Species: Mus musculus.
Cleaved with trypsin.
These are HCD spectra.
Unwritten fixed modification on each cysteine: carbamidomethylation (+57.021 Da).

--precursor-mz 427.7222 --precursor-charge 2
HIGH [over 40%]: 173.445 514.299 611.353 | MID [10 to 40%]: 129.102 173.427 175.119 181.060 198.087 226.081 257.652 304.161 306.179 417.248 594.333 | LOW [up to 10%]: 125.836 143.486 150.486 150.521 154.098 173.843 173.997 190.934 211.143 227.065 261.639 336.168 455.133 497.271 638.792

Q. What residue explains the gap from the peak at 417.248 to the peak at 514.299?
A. A difference of 97.051 is observed; it matches proline (P), residue mass 97.053.

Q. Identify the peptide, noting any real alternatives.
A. QDPPIER - 0.99

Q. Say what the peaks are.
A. 175.119 -> y1, 211.143 -> PI internal, 226.081 -> b2-H2O, 227.065 -> b2-NH3, 257.652 -> y4^2, 304.161 -> y2, 306.179 -> y5^2, 417.248 -> y3, 497.271 -> y4-NH3, 514.299 -> y4, 611.353 -> y5

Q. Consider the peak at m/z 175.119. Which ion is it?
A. The ion at m/z 175.119 is y1, corresponding to the last residue (R), charge 1+.

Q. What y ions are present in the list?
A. y1, y2, y3, y4 and y5.

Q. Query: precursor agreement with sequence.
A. Compared with the calculated m/z (427.7220), the error amounts to +0.5 ppm.